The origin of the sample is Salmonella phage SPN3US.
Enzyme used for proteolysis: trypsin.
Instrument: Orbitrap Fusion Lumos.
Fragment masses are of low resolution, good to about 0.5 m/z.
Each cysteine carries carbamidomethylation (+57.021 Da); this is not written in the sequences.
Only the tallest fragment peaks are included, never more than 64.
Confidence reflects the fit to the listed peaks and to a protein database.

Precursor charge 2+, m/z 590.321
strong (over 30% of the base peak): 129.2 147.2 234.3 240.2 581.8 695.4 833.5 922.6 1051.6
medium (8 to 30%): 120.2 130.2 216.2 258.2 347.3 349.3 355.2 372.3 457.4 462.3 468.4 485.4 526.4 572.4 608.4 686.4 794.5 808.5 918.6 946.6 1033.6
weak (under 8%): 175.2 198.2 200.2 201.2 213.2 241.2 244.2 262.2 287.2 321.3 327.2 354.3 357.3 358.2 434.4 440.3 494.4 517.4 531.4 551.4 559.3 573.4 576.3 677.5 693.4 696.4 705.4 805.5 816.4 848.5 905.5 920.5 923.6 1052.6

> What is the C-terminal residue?
K, that is, lysine.

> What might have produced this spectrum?
KENISGGFISK
Confidence: confident, 99%

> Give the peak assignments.
147.2 [y1+], 234.3 [y2+], 347.3 [y3+], 494.4 [y4+], 551.4 [y5+], 608.4 [y6+], 695.4 [y7+], 808.5 [y8+], 922.6 [y9+], 1051.6 [y10+], 526.4 [y10++], 258.2 [b2+], 372.3 [b3+], 485.4 [b4+], 572.4 [b5+], 686.4 [b7+], 833.5 [b8+], 946.6 [b9+], 1033.6 [b10+], 129.2 [y1-H2O+], 216.2 [y2-H2O+], 677.5 [y7-H2O+], 905.5 [y9-NH3+], 240.2 [b2-H2O+], 354.3 [b3-H2O+], 355.2 [b3-NH3+], 468.4 [b4-NH3+], 816.4 [b8-NH3+], 457.4 [a4+], 805.5 [a8+], 918.6 [a9+], 581.8 [prec-H2O++], 120.2 [Imm-F], 573.4 [b5+ M+1], 696.4 [y7+ M+1], 923.6 [y9+ M+1], 1052.6 [y10+ M+1]